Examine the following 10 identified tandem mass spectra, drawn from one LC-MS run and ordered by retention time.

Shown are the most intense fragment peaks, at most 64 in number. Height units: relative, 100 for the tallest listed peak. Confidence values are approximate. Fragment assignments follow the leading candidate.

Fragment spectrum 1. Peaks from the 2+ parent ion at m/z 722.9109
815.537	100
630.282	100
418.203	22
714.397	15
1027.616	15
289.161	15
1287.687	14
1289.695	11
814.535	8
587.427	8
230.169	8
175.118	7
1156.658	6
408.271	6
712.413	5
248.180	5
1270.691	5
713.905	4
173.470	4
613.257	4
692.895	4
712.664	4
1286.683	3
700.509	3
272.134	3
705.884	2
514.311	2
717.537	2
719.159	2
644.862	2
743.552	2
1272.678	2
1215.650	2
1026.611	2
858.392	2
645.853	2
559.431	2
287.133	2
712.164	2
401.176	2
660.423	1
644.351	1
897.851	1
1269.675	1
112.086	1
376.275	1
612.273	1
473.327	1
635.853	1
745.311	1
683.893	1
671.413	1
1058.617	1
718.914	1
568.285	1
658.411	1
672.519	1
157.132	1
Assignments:
112.086	Imm-R-NH3
175.118	y1+
230.169	cleaved tag
272.134	y2-NH3+
289.161	y2+
401.176	y3-NH3+
418.203	y3+
514.311	b5++
559.431	a1+
587.427	b1+
612.273	y5-H2O+
613.257	y5-NH3+
630.282	y5+
635.853	b7++
672.519	a2+
700.509	b2+
713.905	p-H2O++
714.397	p-NH3++
745.311	y6+
815.537	b3+
858.392	y7+
1027.616	b5+
1156.658	b6+
1270.691	b7+
Suggested sequence: (+229.16)-K(+229.16)IDPDENR (prob. 0.99)
PTMs: a TMT 6/10/11-plex tag on the N-terminus and a TMT 6/10/11-plex tag on K1
Calculated monoisotopic mass: 1443.8087 Da
Mass error: -1.0 ppm

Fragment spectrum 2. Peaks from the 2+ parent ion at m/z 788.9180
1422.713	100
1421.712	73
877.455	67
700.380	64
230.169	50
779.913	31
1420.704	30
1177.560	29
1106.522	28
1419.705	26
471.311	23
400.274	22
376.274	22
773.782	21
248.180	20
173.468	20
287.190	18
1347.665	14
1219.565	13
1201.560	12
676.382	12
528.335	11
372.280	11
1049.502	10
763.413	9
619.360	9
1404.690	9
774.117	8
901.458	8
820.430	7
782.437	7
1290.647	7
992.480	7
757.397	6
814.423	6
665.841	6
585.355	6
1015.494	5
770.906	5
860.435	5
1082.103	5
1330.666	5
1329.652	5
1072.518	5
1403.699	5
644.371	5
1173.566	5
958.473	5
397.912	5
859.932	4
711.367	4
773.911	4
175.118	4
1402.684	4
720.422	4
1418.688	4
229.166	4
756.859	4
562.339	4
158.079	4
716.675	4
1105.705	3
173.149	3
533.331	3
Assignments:
230.169	cleaved tag
287.190	b1+
372.280	a2+
376.274	y1+
400.274	b2+
471.311	b3+
528.335	b4+
562.339	y3+
585.355	b5+
619.360	y4+
676.382	y5+
700.380	b6+
757.397	b7+
763.413	y6+
779.913	p-H2O++
814.423	b8+
820.430	y7+
860.435	y8-NH3+
877.455	y8+
901.458	b9+
958.473	b10+
992.480	y9+
1015.494	b11+
1049.502	y10+
1072.518	b12+
1106.522	y11+
1173.566	a13+
1177.560	y12+
1201.560	b13+
1290.647	y13+
Suggested sequence: (+229.16)-GLAGGDGGSGGGEK(+229.16) (prob. 0.99)
PTMs: a TMT 6/10/11-plex tag on the N-terminus and a TMT 6/10/11-plex tag on K14
Calculated monoisotopic mass: 1575.8258 Da
Mass error: -2.8 ppm

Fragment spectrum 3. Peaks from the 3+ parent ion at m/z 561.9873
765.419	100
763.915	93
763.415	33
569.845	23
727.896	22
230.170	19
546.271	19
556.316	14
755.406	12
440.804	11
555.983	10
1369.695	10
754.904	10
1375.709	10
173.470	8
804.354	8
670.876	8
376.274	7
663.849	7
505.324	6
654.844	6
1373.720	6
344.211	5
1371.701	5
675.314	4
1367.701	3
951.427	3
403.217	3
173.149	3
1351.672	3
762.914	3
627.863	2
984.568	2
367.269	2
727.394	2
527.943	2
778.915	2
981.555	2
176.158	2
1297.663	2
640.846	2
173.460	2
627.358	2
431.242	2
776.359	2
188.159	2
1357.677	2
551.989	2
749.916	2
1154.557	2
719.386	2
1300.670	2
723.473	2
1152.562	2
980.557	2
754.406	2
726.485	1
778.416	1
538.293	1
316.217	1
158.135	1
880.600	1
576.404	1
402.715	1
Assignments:
230.170	cleaved tag
316.217	a1+
344.211	b1+
367.269	y2++
376.274	y1+
431.242	b2+
440.804	y3++
505.324	y4++
546.271	b3+
555.983	p-H2O+++
556.316	p-NH3+++
569.845	y5++
627.358	y6++
627.863	y6++ M+1
654.844	b7++
670.876	y7++
675.314	b4+
763.415	internal-EEFK(+229.16)
776.359	a5+
804.354	b5+
880.600	y3+
951.427	b6+
Suggested sequence: (+229.16)-NSDEEFK(+229.16)K(+229.16) (prob. 0.99)
PTMs: a TMT 6/10/11-plex tag on the N-terminus, a TMT 6/10/11-plex tag on K7 and a TMT 6/10/11-plex tag on K8
Calculated monoisotopic mass: 1682.9448 Da
Mass error: -2.8 ppm

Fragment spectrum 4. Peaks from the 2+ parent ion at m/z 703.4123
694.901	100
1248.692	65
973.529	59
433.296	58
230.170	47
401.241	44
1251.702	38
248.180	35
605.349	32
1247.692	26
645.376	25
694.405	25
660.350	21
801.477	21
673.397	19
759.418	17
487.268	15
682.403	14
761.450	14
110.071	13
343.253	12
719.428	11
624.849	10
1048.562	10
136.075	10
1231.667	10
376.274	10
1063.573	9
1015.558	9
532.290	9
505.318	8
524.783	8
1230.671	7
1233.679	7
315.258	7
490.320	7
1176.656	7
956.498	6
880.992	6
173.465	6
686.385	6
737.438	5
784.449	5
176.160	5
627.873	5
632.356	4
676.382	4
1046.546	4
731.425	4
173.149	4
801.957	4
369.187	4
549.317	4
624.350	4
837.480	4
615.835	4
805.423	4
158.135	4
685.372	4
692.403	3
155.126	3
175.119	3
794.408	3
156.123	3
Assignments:
230.170	cleaved tag
315.258	a1+
343.253	b1+
369.187	internal-DRP
376.274	y1+
401.241	y5++
433.296	y2+
487.268	b6++
490.320	b2+
532.290	y7++
605.349	b3+
645.376	y4+
694.405	p-H2O++
694.901	p-NH3++
761.450	b4+
784.449	y5-NH3+
801.477	y5+
956.498	b6-NH3+
973.529	b6+
1046.546	y7-NH3+
1063.573	y7+
Suggested sequence: (+229.16)-IFDRPDGK(+229.16) (prob. 0.99)
PTMs: a TMT 6/10/11-plex tag on the N-terminus and a TMT 6/10/11-plex tag on K8
Calculated monoisotopic mass: 1404.8131 Da
Mass error: -2.2 ppm

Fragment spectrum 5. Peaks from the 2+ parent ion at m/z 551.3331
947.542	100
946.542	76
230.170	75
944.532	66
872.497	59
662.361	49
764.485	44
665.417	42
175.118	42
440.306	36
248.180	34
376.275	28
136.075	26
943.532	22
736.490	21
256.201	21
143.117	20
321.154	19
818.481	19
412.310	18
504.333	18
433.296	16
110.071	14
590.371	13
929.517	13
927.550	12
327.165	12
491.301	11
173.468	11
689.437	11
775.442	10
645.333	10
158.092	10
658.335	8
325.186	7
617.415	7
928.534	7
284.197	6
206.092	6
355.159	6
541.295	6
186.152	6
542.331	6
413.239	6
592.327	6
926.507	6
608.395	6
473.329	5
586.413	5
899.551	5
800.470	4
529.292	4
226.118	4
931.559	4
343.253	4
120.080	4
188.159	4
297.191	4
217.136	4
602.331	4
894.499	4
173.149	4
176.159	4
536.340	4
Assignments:
136.075	Imm-Y
158.092	y1-NH3+
175.118	y1+
226.118	internal-PAG
230.170	cleaved tag
321.154	y2-NH3+
325.186	internal-PAGV
412.310	a2+
440.306	b2+
542.331	p-H2O++
608.395	b4+
645.333	y6-NH3+
662.361	y6+
665.417	b5+
736.490	a6+
764.485	b6+
775.442	y7+
899.551	a7+
927.550	b7+
Suggested sequence: (+229.16)-PLPAGVYR (prob. 0.99)
PTMs: a TMT 6/10/11-plex tag on the N-terminus
Calculated monoisotopic mass: 1100.6545 Da
Mass error: -2.6 ppm

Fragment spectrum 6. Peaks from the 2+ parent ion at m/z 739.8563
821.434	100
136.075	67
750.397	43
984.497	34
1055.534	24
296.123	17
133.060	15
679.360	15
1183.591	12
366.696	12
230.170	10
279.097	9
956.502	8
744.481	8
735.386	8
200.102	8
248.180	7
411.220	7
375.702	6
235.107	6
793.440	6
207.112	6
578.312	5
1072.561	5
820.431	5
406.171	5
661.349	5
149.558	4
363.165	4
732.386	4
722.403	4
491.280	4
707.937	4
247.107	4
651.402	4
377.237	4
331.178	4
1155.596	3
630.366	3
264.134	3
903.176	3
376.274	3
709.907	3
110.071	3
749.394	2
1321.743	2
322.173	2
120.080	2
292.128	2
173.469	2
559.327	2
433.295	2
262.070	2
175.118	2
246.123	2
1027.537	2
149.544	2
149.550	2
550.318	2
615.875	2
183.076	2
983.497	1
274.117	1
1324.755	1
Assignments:
120.080	Imm-F
133.060	y1+
136.075	Imm-Y
200.102	internal-AQ
207.112	internal-AY-CO
230.170	cleaved tag
235.107	internal-AY
264.134	internal-QY-CO
279.097	y2-NH3+
292.128	internal-QY
296.123	y2+
363.165	internal-YAQ
377.237	b1+
406.171	y3-H2O+
491.280	b2+
550.318	a3+
578.312	b3+
661.349	b4-H2O+
679.360	b4+
722.403	a5+
732.386	b5-H2O+
750.397	b5+
793.440	a6+
821.434	b6+
956.502	a7+
984.497	b7+
1027.537	a8+
1055.534	b8+
1155.596	a9+
1183.591	b9+
Suggested sequence: (+229.16)-FNSTAAYAQYN (prob. 0.99)
PTMs: a TMT 6/10/11-plex tag on the N-terminus
Calculated monoisotopic mass: 1477.7040 Da
Mass error: -4.1 ppm

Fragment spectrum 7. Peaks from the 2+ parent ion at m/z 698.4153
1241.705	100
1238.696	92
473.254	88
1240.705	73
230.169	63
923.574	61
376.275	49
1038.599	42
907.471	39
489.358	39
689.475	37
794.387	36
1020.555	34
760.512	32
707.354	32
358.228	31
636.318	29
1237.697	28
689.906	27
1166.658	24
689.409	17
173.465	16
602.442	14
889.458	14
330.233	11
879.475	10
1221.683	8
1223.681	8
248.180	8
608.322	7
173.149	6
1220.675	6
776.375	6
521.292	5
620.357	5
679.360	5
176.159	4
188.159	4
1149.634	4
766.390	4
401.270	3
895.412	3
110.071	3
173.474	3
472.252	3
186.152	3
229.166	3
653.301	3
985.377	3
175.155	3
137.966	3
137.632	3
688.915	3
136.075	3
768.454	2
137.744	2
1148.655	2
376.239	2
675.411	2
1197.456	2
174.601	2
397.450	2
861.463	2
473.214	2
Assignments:
136.075	Imm-Y
230.169	cleaved tag
330.233	a1+
358.228	b1+
376.275	y1+
473.254	b2+
489.358	y2+
602.442	y3+
608.322	a3+
636.318	b3+
679.360	a4+
689.409	p-H2O++
689.475	y4+
689.906	p-NH3++
707.354	b4+
760.512	y5+
766.390	a5+
776.375	b5-H2O+
794.387	b5+
879.475	a6+
889.458	b6-H2O+
907.471	b6+
923.574	y6+
1020.555	b7+
1038.599	y7+
Suggested sequence: (+229.16)-QDYASILK(+229.16) (prob. 0.99)
PTMs: a TMT 6/10/11-plex tag on the N-terminus and a TMT 6/10/11-plex tag on K8
Calculated monoisotopic mass: 1394.8175 Da
Mass error: -1.0 ppm

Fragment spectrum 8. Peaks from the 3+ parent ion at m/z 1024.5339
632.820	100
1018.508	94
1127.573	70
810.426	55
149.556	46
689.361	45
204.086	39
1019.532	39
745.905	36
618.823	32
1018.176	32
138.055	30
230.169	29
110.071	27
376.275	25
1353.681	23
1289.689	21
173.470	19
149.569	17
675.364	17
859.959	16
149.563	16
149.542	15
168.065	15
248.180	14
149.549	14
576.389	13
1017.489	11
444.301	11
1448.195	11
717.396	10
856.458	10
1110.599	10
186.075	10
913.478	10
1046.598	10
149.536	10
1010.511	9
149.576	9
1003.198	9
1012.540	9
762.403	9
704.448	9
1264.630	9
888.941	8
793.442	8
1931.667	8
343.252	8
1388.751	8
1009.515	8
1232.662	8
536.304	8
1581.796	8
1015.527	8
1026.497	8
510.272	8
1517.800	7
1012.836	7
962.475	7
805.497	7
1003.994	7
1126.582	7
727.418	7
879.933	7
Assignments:
110.071	Imm-H
230.169	cleaved tag
343.252	b1+
376.275	y1+
444.301	b2+
576.389	y3+
632.820	b10++
689.361	b11++
704.448	y4+
727.418	b5+
745.905	b12++
805.497	y5+
810.426	b13++
856.458	b6+
859.959	b14++
913.478	b7+
1003.198	p-CH4SO+++
1012.540	b8+
1046.598	y8-CH4SO+
1110.599	y8+
1127.573	b9+
1232.662	y10-CH4SO+
1264.630	b10+
1289.689	y11-CH4SO+
1353.681	y11+
1388.751	y12-CH4SO+
1517.800	y13-CH4SO+
1581.796	y13+
Suggested sequence: (+229.16)-LTPGEEGVDHIIEVGGEGTM(+15.99)TQSLK(+229.16) (prob. 0.99)
PTMs: a TMT 6/10/11-plex tag on the N-terminus, oxidation on M20 and a TMT 6/10/11-plex tag on K25
Calculated monoisotopic mass: 3070.5898 Da
Mass error: -3.2 ppm

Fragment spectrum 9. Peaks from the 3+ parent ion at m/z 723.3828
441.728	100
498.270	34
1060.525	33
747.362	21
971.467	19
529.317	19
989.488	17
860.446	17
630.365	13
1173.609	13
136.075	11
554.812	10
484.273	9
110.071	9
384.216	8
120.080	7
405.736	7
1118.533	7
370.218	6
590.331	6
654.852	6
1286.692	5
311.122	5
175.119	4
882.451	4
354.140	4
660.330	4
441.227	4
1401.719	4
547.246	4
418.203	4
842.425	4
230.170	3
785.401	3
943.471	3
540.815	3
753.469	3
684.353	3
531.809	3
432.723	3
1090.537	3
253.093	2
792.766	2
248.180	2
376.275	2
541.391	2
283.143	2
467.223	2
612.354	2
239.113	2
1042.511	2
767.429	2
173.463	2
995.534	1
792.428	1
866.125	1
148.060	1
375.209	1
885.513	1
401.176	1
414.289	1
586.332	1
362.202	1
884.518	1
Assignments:
110.071	Imm-H
175.119	y1+
230.170	cleaved tag
239.113	internal-TH
253.093	internal-HD
354.140	internal-DTH
375.209	b5-H2O++
384.216	b5++
401.176	y3-NH3+
414.289	b2+
418.203	y3+
432.723	b6-H2O++
441.728	b6++
467.223	internal-THDL
498.270	b7++
529.317	b3+
547.246	y4+
554.812	b8++
590.331	b9++
612.354	b4-H2O+
630.365	b4+
654.852	b10++
660.330	y5+
747.362	y6+
767.429	b5+
860.446	y7+
882.451	b6+
989.488	y8+
995.534	b7+
1042.511	y9-H2O+
1060.525	y9+
1173.609	y10+
1286.692	y11+
1401.719	y12+
Suggested sequence: (+229.16)-LADTHDLLAEISLENER (prob. 0.99)
PTMs: a TMT 6/10/11-plex tag on the N-terminus
Calculated monoisotopic mass: 2167.1324 Da
Mass error: -2.7 ppm

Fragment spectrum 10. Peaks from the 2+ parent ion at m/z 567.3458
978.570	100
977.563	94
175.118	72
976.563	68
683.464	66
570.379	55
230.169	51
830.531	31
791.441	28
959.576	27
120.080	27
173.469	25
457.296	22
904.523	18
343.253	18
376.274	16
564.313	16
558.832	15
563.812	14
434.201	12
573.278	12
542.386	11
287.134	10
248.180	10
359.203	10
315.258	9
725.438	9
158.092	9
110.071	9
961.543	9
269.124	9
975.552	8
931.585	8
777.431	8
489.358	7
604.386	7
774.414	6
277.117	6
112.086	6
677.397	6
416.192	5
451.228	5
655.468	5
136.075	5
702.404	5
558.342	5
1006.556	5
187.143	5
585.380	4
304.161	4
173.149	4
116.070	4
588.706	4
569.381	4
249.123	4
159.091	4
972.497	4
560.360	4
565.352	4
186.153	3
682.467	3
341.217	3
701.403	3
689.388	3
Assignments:
112.086	Imm-R-NH3
120.080	Imm-F
158.092	y1-NH3+
175.118	y1+
230.169	cleaved tag
249.123	internal-FE-CO
277.117	internal-FE
287.134	y2-NH3+
304.161	y2+
315.258	a1+
341.217	internal-NLL
343.253	b1+
434.201	y3-NH3+
451.228	y3+
457.296	b2+
542.386	a3+
558.342	p-H2O++
558.832	p-NH3++
564.313	y4+
570.379	b3+
655.468	a4+
677.397	y5+
683.464	b4+
774.414	y6-NH3+
791.441	y6+
830.531	b5+
931.585	a6+
959.576	b6+
Suggested sequence: (+229.16)-LNLLFER (prob. 0.99)
PTMs: a TMT 6/10/11-plex tag on the N-terminus
Calculated monoisotopic mass: 1132.6807 Da
Mass error: -3.2 ppm

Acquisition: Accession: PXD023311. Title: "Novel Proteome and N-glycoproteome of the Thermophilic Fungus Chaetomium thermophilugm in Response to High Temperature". The biological source of the sample is Thermochaetoides thermophila. The proteins underwent trypsin digestion. Acquisition: HCD on Q Exactive Plus.